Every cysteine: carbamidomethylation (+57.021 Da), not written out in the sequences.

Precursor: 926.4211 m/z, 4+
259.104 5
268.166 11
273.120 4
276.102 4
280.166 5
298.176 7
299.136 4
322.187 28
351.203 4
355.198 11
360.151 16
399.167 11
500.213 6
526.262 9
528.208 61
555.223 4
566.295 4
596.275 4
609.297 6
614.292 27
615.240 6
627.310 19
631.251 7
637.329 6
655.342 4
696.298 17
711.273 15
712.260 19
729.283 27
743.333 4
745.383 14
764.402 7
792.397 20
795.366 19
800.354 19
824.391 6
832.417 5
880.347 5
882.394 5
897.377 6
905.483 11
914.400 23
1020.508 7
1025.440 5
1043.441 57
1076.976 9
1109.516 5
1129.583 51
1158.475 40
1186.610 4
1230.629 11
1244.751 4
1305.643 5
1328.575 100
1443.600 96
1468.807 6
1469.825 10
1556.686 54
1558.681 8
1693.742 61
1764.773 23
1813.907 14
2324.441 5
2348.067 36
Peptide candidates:
- NSPDWEPAVSGNTPVTGTQAHIDGLDENGEYEFR - 90%
Modifications: none
Monoisotopic mass: 3701.6506 Da
Precursor error: +1.3 ppm
Share of listed intensity explained: 73%
Bond coverage: 16 of 33
Interpreted peaks: y2 at 322.187, y4 at 614.292, y5 at 743.333, y6 at 800.354, y7 at 914.400, y8 at 1043.441, y9 at 1158.475, y11 at 1328.575, y12 at 1443.600, y13 at 1556.686, y14 at 1693.742, y15 at 1764.773, y21 at 2348.067, b3 at 299.136, b6 at 729.283, b8 at 897.377, y8-H2O at 1025.440, b6-H2O at 711.273, b6-NH3 at 712.260, b8-NH3 at 880.347, internal SGN at 259.104, internal PAV at 268.166, internal GNT at 273.120, internal TPV-H2O at 280.166, internal TPV at 298.176, internal PAVS at 355.198, internal SGNT at 360.151, internal PDW at 399.167, internal PAVSGN at 526.262, internal PDWE at 528.208, internal PDWEPA at 696.298
Probable co-eluting peptide: LLVSPRPPSPVTHSPPPEIAQSLATPSLSPSLDSAR (4+, m/z 926.25): y7 at 745.383, y8 at 832.417, y11 at 1129.583, y12 at 1230.629

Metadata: The sample originates from Schistosoma mansoni. The proteins had been digested by trypsin.